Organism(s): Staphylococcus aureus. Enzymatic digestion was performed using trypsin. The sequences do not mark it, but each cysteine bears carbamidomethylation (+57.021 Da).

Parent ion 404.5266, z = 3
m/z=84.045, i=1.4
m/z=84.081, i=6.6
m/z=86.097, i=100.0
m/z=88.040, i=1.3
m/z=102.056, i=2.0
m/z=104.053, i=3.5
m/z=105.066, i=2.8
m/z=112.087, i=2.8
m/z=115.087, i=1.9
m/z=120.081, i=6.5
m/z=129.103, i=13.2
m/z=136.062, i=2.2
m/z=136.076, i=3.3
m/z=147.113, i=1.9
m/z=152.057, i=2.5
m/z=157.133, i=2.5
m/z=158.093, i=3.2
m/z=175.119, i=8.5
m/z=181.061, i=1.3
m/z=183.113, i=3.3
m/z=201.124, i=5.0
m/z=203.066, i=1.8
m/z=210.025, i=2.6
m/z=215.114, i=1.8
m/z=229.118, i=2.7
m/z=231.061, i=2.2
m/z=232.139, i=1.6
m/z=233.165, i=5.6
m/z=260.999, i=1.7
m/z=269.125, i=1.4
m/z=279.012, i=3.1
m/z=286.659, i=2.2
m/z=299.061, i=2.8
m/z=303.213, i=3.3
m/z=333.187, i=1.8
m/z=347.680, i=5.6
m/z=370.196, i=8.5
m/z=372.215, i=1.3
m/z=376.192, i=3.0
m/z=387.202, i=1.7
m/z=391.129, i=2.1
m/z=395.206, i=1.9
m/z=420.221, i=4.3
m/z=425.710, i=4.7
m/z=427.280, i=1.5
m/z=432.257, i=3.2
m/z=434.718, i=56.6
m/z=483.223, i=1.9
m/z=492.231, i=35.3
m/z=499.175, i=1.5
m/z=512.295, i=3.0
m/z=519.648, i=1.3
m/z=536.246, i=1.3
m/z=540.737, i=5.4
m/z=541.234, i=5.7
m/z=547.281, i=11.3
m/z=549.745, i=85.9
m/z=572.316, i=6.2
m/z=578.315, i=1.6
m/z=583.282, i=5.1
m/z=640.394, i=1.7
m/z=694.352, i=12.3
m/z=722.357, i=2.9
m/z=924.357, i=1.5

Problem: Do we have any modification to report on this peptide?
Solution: The answer is no.

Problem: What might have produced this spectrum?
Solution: IDDERYSTGR
Confidence: 0.99
Lower-ranked matches: none in contention

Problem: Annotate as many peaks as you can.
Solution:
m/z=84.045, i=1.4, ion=E-H2O immonium
m/z=84.081, i=6.6, ion=?
m/z=86.097, i=100.0, ion=L/I immonium
m/z=88.040, i=1.3, ion=D immonium
m/z=102.056, i=2.0, ion=E immonium
m/z=104.053, i=3.5, ion=?
m/z=105.066, i=2.8, ion=?
m/z=112.087, i=2.8, ion=R-NH3 immonium
m/z=115.087, i=1.9, ion=?
m/z=120.081, i=6.5, ion=?
m/z=129.103, i=13.2, ion=?
m/z=136.062, i=2.2, ion=?
m/z=136.076, i=3.3, ion=Y immonium
m/z=147.113, i=1.9, ion=?
m/z=152.057, i=2.5, ion=?
m/z=157.133, i=2.5, ion=?
m/z=158.093, i=3.2, ion=y1-NH3
m/z=175.119, i=8.5, ion=y1
m/z=181.061, i=1.3, ion=?
m/z=183.113, i=3.3, ion=?
m/z=201.124, i=5.0, ion=a2
m/z=203.066, i=1.8, ion=int(DD-CO)
m/z=210.025, i=2.6, ion=?
m/z=215.114, i=1.8, ion=y2-NH3
m/z=229.118, i=2.7, ion=b2
m/z=231.061, i=2.2, ion=int(DD)
m/z=232.139, i=1.6, ion=y2
m/z=233.165, i=5.6, ion=?
m/z=260.999, i=1.7, ion=?
m/z=269.125, i=1.4, ion=?
m/z=279.012, i=3.1, ion=?
m/z=286.659, i=2.2, ion=?
m/z=299.061, i=2.8, ion=?
m/z=303.213, i=3.3, ion=?
m/z=333.187, i=1.8, ion=y3
m/z=347.680, i=5.6, ion=?
m/z=370.196, i=8.5, ion=y6++
m/z=372.215, i=1.3, ion=?
m/z=376.192, i=3.0, ion=?
m/z=387.202, i=1.7, ion=?
m/z=391.129, i=2.1, ion=?
m/z=395.206, i=1.9, ion=?
m/z=420.221, i=4.3, ion=y4
m/z=425.710, i=4.7, ion=y7-H2O++
m/z=427.280, i=1.5, ion=?
m/z=432.257, i=3.2, ion=?
m/z=434.718, i=56.6, ion=y7++
m/z=483.223, i=1.9, ion=y8-H2O++
m/z=492.231, i=35.3, ion=y8++
m/z=499.175, i=1.5, ion=?
m/z=512.295, i=3.0, ion=?
m/z=519.648, i=1.3, ion=?
m/z=536.246, i=1.3, ion=int(ERYS)
m/z=540.737, i=5.4, ion=y9-H2O++
m/z=541.234, i=5.7, ion=y9-NH3++
m/z=547.281, i=11.3, ion=?
m/z=549.745, i=85.9, ion=y9++
m/z=572.316, i=6.2, ion=?
m/z=578.315, i=1.6, ion=?
m/z=583.282, i=5.1, ion=y5
m/z=640.394, i=1.7, ion=?
m/z=694.352, i=12.3, ion=?
m/z=722.357, i=2.9, ion=y6-NH3
m/z=924.357, i=1.5, ion=?

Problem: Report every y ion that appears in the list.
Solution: y1, y2, y3, y4, y5, y6, y7, y8 and y9.